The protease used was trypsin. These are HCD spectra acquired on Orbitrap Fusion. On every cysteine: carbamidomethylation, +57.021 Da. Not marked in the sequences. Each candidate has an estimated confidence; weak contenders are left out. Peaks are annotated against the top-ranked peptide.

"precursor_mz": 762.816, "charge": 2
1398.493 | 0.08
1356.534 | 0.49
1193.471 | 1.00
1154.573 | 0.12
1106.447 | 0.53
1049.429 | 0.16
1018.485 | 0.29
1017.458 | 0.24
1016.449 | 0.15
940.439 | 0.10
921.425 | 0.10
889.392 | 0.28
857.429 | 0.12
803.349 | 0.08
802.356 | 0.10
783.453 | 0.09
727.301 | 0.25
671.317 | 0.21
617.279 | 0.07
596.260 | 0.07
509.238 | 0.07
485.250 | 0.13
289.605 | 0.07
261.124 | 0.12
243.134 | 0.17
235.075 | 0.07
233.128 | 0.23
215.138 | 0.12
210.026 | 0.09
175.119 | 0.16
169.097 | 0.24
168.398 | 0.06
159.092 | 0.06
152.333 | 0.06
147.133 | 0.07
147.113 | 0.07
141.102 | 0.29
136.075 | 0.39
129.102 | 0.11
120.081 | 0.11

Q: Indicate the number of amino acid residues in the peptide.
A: 13 amino acid residues.

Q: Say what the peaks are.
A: 175.12 -> y1 +R; 485.25 -> y3 +YF; 671.32 -> y5 +GE; 802.36 -> y6 +M; 889.39 -> y7 +S; 1049.43 -> y8 +C; 1106.45 -> y9 +G; 1193.47 -> y10 +S; 1356.53 -> y11 +Y; 727.30 -> y12(2+) +P; 169.10 -> b2 +AP; 141.10 -> a2; 233.13 -> PY-CO internal; 261.12 -> PY internal; 120.08 -> imm. F; 136.08 -> imm. Y

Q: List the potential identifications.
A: APYSGCSMGEYFR 99%

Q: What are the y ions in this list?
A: y1, y3, y5, y6, y7, y8, y9, y10, y11 and y12.

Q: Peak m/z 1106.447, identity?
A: Ion y9 is the peak at m/z 1106.447: the last 9 residues (GCSMGEYFR), charge 1+.

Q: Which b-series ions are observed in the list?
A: b2.

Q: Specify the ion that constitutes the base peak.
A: You are looking at y10 at m/z 1193.471, which corresponds to the last 10 residues (SGCSMGEYFR), charge 1+.